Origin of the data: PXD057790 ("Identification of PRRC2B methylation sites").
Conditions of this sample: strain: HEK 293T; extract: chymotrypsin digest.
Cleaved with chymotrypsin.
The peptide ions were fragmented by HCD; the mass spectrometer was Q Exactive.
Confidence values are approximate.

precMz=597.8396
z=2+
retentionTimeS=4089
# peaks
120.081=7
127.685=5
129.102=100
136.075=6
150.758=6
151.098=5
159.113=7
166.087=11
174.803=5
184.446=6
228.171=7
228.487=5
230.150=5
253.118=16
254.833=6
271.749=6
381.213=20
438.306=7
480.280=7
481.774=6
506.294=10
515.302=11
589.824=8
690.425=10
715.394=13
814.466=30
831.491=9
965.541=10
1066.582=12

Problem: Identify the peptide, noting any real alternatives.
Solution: KTSTSPIVKSF 99%

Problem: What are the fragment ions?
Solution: {"imm(F)": 120.08, "y1+": 166.09, "VK internal": 228.17, "b2+": 230.15, "y2+": 253.12, "y3+": 381.21, "PIVK internal": 438.31, "y4+": 480.28, "b10-H2O++": 506.29, "b10++": 515.30, "y6+": 690.43, "b7+": 715.39, "b8+": 814.47, "y9+": 965.54, "y10+": 1066.58}

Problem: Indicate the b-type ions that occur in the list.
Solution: b2, b7, b8 and b10.

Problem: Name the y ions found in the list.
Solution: y1, y2, y3, y4, y6, y9 and y10.

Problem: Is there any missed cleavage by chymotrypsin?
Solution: No.